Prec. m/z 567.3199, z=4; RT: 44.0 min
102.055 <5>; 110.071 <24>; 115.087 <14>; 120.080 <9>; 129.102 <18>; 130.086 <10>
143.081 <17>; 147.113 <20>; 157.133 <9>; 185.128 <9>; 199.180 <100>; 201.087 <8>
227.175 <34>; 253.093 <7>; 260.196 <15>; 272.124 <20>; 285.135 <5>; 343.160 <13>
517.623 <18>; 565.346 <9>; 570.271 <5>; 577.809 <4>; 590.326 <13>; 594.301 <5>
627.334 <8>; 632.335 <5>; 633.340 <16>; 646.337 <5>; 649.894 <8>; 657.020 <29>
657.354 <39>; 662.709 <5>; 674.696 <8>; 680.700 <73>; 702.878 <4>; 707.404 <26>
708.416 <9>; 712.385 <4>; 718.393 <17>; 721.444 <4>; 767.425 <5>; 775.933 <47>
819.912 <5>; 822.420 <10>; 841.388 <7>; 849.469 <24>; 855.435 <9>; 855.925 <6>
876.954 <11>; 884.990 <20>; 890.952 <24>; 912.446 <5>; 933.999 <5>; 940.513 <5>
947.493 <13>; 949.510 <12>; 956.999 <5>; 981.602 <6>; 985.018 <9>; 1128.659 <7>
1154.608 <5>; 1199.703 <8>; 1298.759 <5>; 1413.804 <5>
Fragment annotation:
147.113 y1
260.196 y2
565.346 y5
721.444 y6
981.602 y8
1128.659 y9
1199.703 y10
1298.759 y11
649.894 y11²⁺
1413.804 y12
707.404 y12²⁺
775.933 y13²⁺
517.623 y13³⁺
849.469 y14²⁺
884.990 y15²⁺
590.326 y15³⁺
949.510 y16²⁺
633.340 y16³⁺
985.018 y17²⁺
657.020 y17³⁺
680.700 y18³⁺
718.393 y19³⁺
227.175 b2
129.102 y1-H2O
130.086 y1-NH3
767.425 y13-NH3²⁺
199.180 a2
115.087 AA-CO internal
143.081 AA internal
157.133 LA-CO internal
185.128 LA internal
201.087 AE internal
253.093 HD internal
272.124 AAE internal
285.135 FH internal
343.160 AAEA internal
102.055 imm. E
110.071 imm. H
120.080 imm. F
657.354 y17³⁺ 13C
Rank 1: LLAAEAFHDVAFFLRPAHLK [near certain]
Modified residues: none | Elemental formula: C109H164N28O25 | Monoisotopic mass: 2265.2422 Da | Matched intensity: 81% | Bond coverage: 16 of 19 | From protein: Fumarate hydratase class I (Amuc_2144, B2UPS4) | Protein positions: 49-68 | Measured neutral mass: 2265.250 Da | Order taken from the database: F13-L14, P16-H18

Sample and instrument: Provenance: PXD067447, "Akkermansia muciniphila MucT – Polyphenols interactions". The sample originates from Akkermansia muciniphila ATCC BAA-835. Experimental condition: strain: MucT (ATCC BAA-835); material: cells; medium: basal medium; treatment: vehicle control; time: 12 h. enzyme=trypsin. Spectra were recorded on Orbitrap Exploris 480 using HCD fragmentation.